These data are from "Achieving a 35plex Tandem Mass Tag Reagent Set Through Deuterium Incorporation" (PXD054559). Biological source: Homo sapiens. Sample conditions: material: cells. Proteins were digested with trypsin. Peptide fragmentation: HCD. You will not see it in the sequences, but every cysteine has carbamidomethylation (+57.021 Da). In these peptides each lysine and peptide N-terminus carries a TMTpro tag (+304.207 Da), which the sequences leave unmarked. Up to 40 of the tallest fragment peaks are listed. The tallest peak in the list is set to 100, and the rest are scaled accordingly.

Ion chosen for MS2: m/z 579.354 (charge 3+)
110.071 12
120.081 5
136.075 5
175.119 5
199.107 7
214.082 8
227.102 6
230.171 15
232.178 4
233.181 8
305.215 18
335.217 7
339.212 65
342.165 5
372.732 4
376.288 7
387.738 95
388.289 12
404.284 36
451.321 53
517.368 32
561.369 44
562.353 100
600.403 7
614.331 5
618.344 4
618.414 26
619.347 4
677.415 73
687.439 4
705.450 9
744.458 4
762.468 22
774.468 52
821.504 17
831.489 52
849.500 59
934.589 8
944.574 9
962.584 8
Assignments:
mz,ion
199.107,internal-PE-CO
227.102,internal-PE
305.215,intact tag
339.212,y3²⁺
376.288,a1
387.738,y4²⁺
404.284,b1
451.321,y1
517.368,b2
562.353,y2-H2O
600.403,b3-H2O
618.414,b3
677.415,y3
687.439,b4-H2O
705.450,b4
744.458,b5-H2O
762.468,b5
774.468,y4
821.504,a6
831.489,b6-H2O
849.500,b6
934.589,a7
944.574,b7-H2O
962.584,b7
Candidate: VLTSGSLPPEK [0.99]
Modifications: only the fixed ones; Elemental formula: C66[13C]14H136N14[15N]4O23; Calculated mass: 1735.0377 Da; Share of listed intensity explained: 84%; Taxon: Homo sapiens; Observed mass: 1735.040 Da